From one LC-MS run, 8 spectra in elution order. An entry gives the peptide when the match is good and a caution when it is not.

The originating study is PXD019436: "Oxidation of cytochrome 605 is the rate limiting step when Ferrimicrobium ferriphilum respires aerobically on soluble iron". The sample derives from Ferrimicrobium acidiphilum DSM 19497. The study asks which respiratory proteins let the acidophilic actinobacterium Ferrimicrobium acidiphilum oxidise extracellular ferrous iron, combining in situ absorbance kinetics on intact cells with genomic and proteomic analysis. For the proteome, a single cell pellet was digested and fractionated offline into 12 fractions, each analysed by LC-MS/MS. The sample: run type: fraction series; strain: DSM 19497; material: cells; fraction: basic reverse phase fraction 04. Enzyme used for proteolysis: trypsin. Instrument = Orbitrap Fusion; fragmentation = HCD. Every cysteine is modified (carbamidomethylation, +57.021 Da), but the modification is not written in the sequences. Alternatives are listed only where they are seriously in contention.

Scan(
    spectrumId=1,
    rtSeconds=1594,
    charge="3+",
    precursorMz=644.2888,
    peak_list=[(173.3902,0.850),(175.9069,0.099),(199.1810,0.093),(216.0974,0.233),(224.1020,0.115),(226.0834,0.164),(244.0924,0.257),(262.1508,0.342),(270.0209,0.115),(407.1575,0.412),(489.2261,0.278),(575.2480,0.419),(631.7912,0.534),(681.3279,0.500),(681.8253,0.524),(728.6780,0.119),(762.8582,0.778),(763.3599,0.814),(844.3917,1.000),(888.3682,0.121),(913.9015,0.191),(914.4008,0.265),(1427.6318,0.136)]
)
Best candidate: NEYYVLGDN[Deamidated]RGNSADSR
ID confidence: 0.55
Other contenders: NEYYVLGDNRGN[Deamidated]SADSR - 0.30
Localization is not certain.
Assigned peaks, assuming the first:
| m/z | ion |
|---|---|
| 216.0974 | a2 |
| 226.0834 | b2-H2O |
| 244.0924 | b2 |
| 262.1508 | y2 |
| 407.1575 | b3 |
| 489.2261 | y9++ |
| 575.2480 | y11++ |
| 631.7912 | y12++ |
| 681.3279 | y13++ |
| 681.8253 | y13++ isotope |
| 762.8582 | y14++ |
| 763.3599 | y14++ isotope |
| 844.3917 | y15++ |

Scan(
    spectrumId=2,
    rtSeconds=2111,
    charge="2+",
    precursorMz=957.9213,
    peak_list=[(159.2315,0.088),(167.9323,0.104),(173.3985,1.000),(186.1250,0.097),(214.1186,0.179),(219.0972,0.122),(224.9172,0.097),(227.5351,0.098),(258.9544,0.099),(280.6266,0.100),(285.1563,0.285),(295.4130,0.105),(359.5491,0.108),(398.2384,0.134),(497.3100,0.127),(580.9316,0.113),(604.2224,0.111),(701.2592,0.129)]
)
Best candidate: NVAIVYDSNDFDQSQAE
ID confidence: 0.90
Other contenders: none close
Modifications: none
Specificity: one end was not made by the enzyme
Assigned peaks:
| m/z | ion |
|---|---|
| 186.1250 | a2 |
| 214.1186 | b2 |
| 219.0972 | y2 |
| 285.1563 | b3 |
| 398.2384 | b4 |
| 497.3100 | b5 |

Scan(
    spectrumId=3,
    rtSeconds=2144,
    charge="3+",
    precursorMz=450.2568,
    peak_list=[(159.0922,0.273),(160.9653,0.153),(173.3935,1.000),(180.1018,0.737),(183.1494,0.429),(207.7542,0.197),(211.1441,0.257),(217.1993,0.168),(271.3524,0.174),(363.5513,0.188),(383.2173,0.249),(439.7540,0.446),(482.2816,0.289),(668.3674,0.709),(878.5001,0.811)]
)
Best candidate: LM[Oxidation]PLPIWVAHR
ID confidence: 0.85
Other contenders: LMP[Oxidation]LPIWVAHR - 0.05
Localization is not certain.
Modifications: oxidation on M2
Specificity: one end was not made by the enzyme
Assigned peaks, assuming the first:
| m/z | ion |
|---|---|
| 159.0922 | immonium W |
| 183.1494 | int. PL-CO |
| 211.1441 | int. PL |
| 363.5513 | y9+++ |
| 383.2173 | y3 |
| 439.7540 | y7++ |
| 482.2816 | y4 |
| 668.3674 | y5 |
| 878.5001 | y7 |

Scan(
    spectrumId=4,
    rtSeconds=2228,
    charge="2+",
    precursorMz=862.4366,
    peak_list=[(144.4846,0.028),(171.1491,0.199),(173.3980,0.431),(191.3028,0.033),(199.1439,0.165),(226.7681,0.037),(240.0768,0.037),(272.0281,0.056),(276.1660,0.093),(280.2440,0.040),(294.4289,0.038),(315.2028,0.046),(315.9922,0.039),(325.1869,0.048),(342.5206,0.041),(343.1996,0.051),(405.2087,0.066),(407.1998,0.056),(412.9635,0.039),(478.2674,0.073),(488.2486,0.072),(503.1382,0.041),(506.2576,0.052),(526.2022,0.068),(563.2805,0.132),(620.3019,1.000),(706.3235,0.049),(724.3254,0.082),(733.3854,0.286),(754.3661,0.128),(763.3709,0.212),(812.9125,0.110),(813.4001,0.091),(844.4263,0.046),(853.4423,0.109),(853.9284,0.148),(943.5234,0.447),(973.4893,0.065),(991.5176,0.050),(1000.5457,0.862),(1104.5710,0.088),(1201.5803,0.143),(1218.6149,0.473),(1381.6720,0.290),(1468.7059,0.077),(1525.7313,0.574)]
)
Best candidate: VVGSYW[Dioxidation]GPLLGGTETR
ID confidence: 0.90
Other contenders: none close
Modifications: dioxidation on W6
Assigned peaks:
| m/z | ion |
|---|---|
| 171.1491 | a2 |
| 199.1439 | b2 |
| 276.1660 | y2 |
| 315.2028 | a4 |
| 325.1869 | b4-H2O |
| 343.1996 | b4 |
| 405.2087 | y3 |
| 478.2674 | a5 |
| 488.2486 | b5-H2O |
| 506.2576 | b5 |
| 563.2805 | y5 |
| 620.3019 | y6 |
| 706.3235 | b6-H2O |
| 724.3254 | b6 |
| 733.3854 | y7 |
| 754.3661 | y14-H2O++ |
| 763.3709 | y14++ |
| 812.9125 | y15++ |
| 853.4423 | parent-H2O++ |
| 853.9284 | parent-NH3++ |
| 943.5234 | y9 |
| 973.4893 | b9-H2O |
| 1000.5457 | y10 |
| 1104.5710 | b10 |
| 1201.5803 | y11-NH3 |
| 1218.6149 | b12 |
| 1381.6720 | y12 |
| 1468.7059 | y13 |
| 1525.7313 | y14 |

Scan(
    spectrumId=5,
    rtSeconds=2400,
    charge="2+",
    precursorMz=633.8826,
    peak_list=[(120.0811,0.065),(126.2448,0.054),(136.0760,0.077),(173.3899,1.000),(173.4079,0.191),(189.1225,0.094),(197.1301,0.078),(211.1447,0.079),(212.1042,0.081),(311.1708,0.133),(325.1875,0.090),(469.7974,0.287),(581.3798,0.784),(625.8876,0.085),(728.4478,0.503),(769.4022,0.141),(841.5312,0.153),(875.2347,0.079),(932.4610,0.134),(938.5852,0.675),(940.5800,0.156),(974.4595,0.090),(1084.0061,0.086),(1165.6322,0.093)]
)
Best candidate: LTNPLFPPIVR
ID confidence: 0.90
Other contenders: none close
Modifications: none
Specificity: one end was not made by the enzyme
Assigned peaks:
| m/z | ion |
|---|---|
| 120.0811 | immonium F |
| 197.1301 | b2-H2O |
| 211.1447 | int. PL |
| 212.1042 | int. NP |
| 311.1708 | b3-H2O |
| 325.1875 | int. NPL |
| 469.7974 | y8++ |
| 581.3798 | y5 |
| 728.4478 | y6 |
| 841.5312 | y7 |
| 938.5852 | y8 |

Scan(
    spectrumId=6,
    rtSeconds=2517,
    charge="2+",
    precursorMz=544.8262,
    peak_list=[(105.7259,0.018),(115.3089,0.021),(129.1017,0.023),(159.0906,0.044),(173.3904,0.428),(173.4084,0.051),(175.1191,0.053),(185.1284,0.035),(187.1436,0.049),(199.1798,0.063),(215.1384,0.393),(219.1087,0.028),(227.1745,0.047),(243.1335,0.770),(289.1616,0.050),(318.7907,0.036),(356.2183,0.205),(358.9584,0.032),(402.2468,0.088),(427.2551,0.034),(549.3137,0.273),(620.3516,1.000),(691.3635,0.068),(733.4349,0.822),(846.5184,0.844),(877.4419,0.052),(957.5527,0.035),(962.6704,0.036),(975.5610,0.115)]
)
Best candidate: LQ[Deamidated]IIAFLNR
ID confidence: 0.99
Other contenders: none close
Modifications: deamidation on Q2
Assigned peaks:
| m/z | ion |
|---|---|
| 175.1191 | y1 |
| 185.1284 | int. IA |
| 199.1798 | int. II-CO |
| 215.1384 | a2 |
| 227.1745 | int. II |
| 243.1335 | b2 |
| 289.1616 | y2 |
| 356.2183 | b3 |
| 402.2468 | y3 |
| 427.2551 | int. Q[Deamidated]IIA |
| 549.3137 | y4 |
| 620.3516 | y5 |
| 733.4349 | y6 |
| 846.5184 | y7 |
| 975.5610 | y8 |

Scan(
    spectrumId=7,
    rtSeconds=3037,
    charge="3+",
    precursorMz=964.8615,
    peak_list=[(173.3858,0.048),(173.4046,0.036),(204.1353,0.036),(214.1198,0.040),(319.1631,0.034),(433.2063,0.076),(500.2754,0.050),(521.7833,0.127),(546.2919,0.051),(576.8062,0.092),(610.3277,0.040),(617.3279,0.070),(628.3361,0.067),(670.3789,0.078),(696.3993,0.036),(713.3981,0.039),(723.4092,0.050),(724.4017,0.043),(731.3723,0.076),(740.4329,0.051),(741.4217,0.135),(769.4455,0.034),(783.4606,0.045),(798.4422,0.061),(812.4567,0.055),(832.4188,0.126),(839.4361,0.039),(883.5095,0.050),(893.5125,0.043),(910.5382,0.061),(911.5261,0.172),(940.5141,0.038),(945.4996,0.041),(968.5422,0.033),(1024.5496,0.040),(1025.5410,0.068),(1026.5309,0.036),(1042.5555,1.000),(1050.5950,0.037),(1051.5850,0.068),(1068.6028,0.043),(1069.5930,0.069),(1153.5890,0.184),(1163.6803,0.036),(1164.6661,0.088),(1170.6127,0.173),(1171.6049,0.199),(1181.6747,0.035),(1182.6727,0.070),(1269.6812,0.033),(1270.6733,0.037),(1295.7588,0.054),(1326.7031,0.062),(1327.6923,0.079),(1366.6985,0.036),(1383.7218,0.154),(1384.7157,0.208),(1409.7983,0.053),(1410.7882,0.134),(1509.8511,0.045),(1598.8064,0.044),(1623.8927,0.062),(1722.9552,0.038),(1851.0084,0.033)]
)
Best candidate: LGQSQ[Deamidated]LLGLGTILDVGGVQPLTNALNDGK
ID confidence: 0.50
Other contenders: LGQ[Deamidated]SQLLGLGTILDVGGVQPLTNALNDGK - 0.45
Localization is not certain.
Assigned peaks, assuming the first:
| m/z | ion |
|---|---|
| 204.1353 | y2 |
| 214.1198 | int. VGG |
| 319.1631 | y3 |
| 433.2063 | y4 |
| 521.7833 | y10++ |
| 546.2919 | y5 |
| 576.8062 | y11-H2O++ |
| 610.3277 | b6-H2O |
| 617.3279 | y6 |
| 628.3361 | b6 |
| 723.4092 | b7-H2O |
| 724.4017 | b7-NH3 |
| 731.3723 | y7 |
| 741.4217 | b7 |
| 798.4422 | b8 |
| 832.4188 | y8 |
| 893.5125 | b9-H2O |
| 911.5261 | b9 |
| 945.4996 | y9 |
| 968.5422 | b10 |
| 1024.5496 | y10-H2O |
| 1025.5410 | y10-NH3 |
| 1042.5555 | y10 |
| 1051.5850 | b11-H2O |
| 1069.5930 | b11 |
| 1153.5890 | y11-NH3 |
| 1164.6661 | b12-H2O |
| 1170.6127 | y11 |
| 1182.6727 | b12 |
| 1269.6812 | y12 |
| 1295.7588 | b13 |
| 1326.7031 | y13 |
| 1366.6985 | y14-NH3 |
| 1383.7218 | y14 |
| 1384.7157 | y14 isotope |
| 1410.7882 | b14 |
| 1509.8511 | b15 |
| 1623.8927 | b17 |
| 1722.9552 | b18 |
| 1851.0084 | b19 |

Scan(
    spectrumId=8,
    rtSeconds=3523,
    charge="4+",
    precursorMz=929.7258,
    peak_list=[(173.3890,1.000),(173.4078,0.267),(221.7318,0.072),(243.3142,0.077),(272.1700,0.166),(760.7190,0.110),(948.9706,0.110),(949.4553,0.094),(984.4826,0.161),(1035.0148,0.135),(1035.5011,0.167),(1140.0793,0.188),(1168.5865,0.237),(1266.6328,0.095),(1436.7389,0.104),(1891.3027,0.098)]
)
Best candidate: YGLLAFASSLDQIGPLTASVEDAALVAEAIM[Oxidation]GHDPR isolated at M+1
ID confidence: 0.60
Other contenders: none close
Assigned peaks:
| m/z | ion |
|---|---|
| 272.1700 | y2 |
| 948.9706 | y18++ |
| 984.4826 | y19++ |
| 1035.0148 | y20++ |
| 1140.0793 | y22++ |
| 1168.5865 | y23++ |
| 1266.6328 | b12 |
| 1436.7389 | b14 |